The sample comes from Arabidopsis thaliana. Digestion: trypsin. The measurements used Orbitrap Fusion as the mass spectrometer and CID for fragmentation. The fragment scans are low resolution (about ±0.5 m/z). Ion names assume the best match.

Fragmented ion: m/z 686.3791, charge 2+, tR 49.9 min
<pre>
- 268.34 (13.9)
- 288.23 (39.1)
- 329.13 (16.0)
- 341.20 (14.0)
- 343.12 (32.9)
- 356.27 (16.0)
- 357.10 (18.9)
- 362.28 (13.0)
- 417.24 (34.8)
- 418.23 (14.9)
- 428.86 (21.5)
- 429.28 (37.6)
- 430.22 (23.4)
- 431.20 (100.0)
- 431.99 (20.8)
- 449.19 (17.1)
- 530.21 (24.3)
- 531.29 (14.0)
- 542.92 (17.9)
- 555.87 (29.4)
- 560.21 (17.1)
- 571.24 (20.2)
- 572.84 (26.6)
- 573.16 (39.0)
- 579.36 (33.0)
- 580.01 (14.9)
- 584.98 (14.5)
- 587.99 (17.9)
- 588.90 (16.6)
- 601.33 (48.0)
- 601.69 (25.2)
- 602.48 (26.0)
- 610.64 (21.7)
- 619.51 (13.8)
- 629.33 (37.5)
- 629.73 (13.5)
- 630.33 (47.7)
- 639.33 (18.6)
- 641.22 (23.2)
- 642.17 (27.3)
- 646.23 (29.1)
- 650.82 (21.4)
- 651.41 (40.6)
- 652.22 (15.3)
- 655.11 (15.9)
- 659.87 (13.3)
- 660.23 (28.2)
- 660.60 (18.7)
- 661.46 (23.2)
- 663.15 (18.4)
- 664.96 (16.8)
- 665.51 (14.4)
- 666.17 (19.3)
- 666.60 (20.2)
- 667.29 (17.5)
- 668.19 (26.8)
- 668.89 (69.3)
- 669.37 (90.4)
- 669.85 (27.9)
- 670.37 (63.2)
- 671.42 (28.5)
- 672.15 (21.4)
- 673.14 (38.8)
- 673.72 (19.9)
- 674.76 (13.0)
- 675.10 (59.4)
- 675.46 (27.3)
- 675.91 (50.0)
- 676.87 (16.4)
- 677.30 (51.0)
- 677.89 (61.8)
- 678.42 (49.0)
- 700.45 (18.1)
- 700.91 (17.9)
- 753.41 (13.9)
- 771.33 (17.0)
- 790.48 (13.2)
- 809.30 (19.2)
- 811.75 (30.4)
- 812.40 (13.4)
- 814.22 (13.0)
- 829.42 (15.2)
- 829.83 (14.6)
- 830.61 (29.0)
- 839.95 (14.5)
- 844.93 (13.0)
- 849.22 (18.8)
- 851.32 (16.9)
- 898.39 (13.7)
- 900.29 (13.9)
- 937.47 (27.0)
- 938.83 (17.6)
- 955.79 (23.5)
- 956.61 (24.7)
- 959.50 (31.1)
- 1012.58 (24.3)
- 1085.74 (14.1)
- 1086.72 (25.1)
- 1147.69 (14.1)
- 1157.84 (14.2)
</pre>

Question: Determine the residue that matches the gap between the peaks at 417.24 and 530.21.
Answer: Taking the difference yields 112.97, in agreement with leucine or isoleucine (L/I), residue mass 113.08.

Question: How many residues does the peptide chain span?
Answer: It has 12 residues.

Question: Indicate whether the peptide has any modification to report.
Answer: No, none to report.

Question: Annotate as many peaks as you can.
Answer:
288.23 y2
417.24 y3
530.21 y4
601.33 y5
700.45 y6
829.42 y7
1086.72 y9
579.36 y10^2
630.33 y11^2
771.33 b7
753.41 b7-18
937.47 b9-18
677.30 precursor-18^2

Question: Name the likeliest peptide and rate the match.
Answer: LTAQEEVALELR - 0.99

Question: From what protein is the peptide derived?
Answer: Regulator of nonsense transcripts 1 homolog (UPF1, Q9FJR0), residues 403 to 414.

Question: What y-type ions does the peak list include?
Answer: y2, y3, y4, y5, y6, y7, y9, y10 and y11.